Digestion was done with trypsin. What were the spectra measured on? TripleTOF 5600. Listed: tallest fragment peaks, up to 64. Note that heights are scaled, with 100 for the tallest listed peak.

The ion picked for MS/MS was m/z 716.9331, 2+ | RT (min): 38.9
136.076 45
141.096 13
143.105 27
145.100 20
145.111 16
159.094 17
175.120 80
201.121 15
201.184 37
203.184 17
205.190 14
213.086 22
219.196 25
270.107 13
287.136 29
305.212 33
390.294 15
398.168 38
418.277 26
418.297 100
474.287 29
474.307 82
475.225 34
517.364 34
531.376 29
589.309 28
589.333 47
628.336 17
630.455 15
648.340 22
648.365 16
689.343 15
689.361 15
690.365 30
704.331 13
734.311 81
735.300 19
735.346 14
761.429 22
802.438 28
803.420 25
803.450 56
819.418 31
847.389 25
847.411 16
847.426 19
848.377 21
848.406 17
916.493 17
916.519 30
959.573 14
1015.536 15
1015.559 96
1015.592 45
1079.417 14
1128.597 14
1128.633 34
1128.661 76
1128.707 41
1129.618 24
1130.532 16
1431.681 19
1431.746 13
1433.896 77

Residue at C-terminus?
R, arginine.

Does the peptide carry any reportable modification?
Yes, record an iTRAQ 8-plex tag on the N-terminus.

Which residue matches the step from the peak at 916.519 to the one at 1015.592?
A residue mass of 99.068, that of valine (V), matches the observed gap of 99.073.

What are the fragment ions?
175.120 y1 +R | 474.307 y4 +SIV | 589.333 y5 +D | 803.420 y7 +VD | 916.519 y8 +L | 1015.592 y9 +V | 418.297 b1 +[+304.2054]-I | 517.364 b2 +V | 630.455 b3 +L | 959.573 b6 +VDD | 390.294 a1 | 305.212 whole tag

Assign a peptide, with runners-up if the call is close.
- [+304.2054]-IVLVDDSIVR (firm)